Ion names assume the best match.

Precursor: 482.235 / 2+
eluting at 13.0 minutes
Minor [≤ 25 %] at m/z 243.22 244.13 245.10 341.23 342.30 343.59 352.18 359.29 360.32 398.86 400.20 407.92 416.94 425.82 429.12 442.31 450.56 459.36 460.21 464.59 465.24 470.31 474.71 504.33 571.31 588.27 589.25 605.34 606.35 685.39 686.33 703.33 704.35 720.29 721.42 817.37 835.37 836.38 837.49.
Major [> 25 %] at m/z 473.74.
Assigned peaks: 504.33 (y4), 605.34 (y5), 720.29 (y6), 835.37 (y7), 460.21 (b4), 416.94 (b7++), 243.22 (y2-H2O), 817.37 (y7-H2O), 341.23 (b3-H2O), 571.31 (b5-NH3), 685.39 (b6-H2O), 606.35 (y5 M+1), 721.42 (y6 M+1), 836.38 (y7 M+1)
Peptide: KDDTKDEL
Conf.: 0.99
Theoretical neutral mass: 962.4557 Da; Intensity explained: 33%; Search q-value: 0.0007

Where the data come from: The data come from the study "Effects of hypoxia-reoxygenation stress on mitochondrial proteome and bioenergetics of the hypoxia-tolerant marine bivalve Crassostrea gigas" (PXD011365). The biological material was derived from Magallana gigas. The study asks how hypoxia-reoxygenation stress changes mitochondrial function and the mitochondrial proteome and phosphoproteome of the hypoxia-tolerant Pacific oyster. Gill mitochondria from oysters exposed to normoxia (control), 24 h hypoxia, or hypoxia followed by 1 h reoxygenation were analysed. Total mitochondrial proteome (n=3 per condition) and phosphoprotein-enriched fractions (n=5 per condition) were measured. Recorded for this sample: material: gill mitochondria; extract: phosphoprotein-enriched mitochondrial proteins. Protease: trypsin. Ions fragmented via CID. Fragment m/z values are accurate only to about 0.5.